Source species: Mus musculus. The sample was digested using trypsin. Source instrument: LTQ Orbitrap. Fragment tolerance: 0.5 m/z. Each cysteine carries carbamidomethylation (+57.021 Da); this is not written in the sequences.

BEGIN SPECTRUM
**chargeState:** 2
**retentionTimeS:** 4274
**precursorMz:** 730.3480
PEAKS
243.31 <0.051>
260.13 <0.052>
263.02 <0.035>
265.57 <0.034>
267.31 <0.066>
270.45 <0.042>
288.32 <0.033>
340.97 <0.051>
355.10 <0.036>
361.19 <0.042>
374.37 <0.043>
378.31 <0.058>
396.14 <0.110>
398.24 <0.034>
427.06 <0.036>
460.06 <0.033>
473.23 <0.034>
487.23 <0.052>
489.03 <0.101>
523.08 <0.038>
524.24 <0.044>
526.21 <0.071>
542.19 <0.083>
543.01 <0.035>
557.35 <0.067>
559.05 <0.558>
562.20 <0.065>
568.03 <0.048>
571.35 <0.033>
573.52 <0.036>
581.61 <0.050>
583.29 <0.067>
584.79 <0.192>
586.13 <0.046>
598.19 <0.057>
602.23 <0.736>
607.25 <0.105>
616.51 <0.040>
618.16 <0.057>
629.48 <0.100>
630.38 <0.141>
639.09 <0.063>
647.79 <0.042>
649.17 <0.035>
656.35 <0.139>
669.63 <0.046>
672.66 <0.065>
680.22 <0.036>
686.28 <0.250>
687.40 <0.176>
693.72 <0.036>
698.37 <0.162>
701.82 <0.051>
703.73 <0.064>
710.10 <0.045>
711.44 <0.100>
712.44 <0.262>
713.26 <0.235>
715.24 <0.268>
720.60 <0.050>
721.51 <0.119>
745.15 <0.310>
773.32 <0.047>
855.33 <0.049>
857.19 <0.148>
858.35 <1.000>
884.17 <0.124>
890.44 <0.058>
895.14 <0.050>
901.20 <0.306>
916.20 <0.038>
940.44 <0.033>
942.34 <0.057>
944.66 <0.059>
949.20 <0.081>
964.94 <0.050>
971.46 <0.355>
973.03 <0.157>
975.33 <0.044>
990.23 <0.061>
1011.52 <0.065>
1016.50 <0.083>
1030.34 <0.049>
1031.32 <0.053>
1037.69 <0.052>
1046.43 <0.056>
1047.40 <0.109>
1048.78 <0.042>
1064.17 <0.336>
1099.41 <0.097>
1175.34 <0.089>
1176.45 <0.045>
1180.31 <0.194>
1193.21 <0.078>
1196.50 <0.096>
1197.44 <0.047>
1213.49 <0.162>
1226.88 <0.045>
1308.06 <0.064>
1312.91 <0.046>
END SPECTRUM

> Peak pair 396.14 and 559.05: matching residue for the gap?
Difference 162.91, in line with tyrosine (Y) (residue mass 163.06).

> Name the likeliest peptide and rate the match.
1. DMNQILDAYENK[Label:13C(6)]	99%

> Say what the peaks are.
361.19 b3, 396.14 y3, 489.03 b4, 542.19 y4-NH3, 543.01 y4-NH3 M+1, 559.05 y4, 602.23 b5, 607.25 y10 2+, 630.38 y5, 698.37 b6-NH3, 715.24 b6, 721.51 precursor-H2O 2+, 745.15 y6, 858.35 y7, 884.17 b8-NH3, 901.20 b8, 971.46 y8, 1046.43 b9-H2O, 1047.40 b9-NH3, 1064.17 b9, 1099.41 y9, 1175.34 b10-H2O, 1196.50 y10-NH3, 1197.44 y10-NH3 M+1, 1213.49 y10